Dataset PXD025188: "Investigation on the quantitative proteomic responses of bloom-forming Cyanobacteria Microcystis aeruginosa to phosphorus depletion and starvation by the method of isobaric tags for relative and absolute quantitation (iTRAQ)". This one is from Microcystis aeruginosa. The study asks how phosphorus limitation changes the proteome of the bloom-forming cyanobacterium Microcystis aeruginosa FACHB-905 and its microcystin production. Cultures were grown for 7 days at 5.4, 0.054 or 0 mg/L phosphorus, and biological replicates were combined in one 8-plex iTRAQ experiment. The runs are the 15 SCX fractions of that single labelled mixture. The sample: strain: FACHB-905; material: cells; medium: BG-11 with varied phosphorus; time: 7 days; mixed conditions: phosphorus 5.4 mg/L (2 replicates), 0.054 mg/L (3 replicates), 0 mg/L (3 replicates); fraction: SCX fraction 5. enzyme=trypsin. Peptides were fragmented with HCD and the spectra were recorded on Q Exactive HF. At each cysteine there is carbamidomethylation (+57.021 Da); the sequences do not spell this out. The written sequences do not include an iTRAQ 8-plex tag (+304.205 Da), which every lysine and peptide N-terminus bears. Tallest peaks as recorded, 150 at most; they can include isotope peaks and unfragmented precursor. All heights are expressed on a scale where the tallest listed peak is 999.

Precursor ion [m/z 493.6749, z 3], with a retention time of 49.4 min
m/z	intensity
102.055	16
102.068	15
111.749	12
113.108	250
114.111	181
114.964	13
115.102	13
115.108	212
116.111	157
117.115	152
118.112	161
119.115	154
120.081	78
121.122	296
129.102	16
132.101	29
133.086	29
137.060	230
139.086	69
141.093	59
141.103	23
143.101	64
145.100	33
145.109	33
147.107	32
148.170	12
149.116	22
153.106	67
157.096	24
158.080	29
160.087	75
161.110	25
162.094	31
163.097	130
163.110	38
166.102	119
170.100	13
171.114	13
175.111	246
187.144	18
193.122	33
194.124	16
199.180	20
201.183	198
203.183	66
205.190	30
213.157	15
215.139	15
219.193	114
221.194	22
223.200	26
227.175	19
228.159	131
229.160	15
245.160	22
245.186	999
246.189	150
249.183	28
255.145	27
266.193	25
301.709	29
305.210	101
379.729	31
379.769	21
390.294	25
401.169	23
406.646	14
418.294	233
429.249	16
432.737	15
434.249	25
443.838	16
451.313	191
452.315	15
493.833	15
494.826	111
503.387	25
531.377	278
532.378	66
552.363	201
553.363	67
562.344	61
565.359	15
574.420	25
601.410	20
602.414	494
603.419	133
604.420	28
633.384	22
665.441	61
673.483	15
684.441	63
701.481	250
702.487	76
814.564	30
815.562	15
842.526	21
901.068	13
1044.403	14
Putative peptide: LLAVLLTK (0.99)
Modified residues: only the fixed ones | Chemical formula: C56[13C]14H127N15[15N]2O16 | Calculated monoisotopic mass: 1478.0057 Da | Matched intensity: 49% | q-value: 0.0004 | From protein: Processing protease (MAE_20840, B0JXS9) | Location: 52-59 | Organism: Microcystis aeruginosa | Observed mass: 1478.003 Da | Order taken from the database: none
Explained peaks:
- b(3)+, 602.41
- tag reporter, 121.12
- b(2)+, 531.38
- b(4)+, 701.48
- tag reporter, 113.11
- b(1)+, 418.29
- tag reporter, 115.11
- y(2)+, 552.36
- y(1)+, 451.31
- tag reporter, 114.11
- tag reporter, 118.11
- tag reporter, 116.11
- tag reporter, 119.12
- tag reporter, 117.12
- b(3)+ isotope, 603.42
- intact tag, 305.21
- b(4)+ isotope, 702.49
- y(2)+ isotope, 553.36
- b(2)+ isotope, 532.38
- y(3)+, 665.44
- b(5)+, 814.56
- b(3)+ 2nd isotope, 604.42
- a(1)+, 390.29
- a(3)+, 574.42
- a(2)+, 503.39
- a(4)+, 673.48
- y(1)+ isotope, 452.32
- b(5)+ isotope, 815.56
- tag reporter, 115.10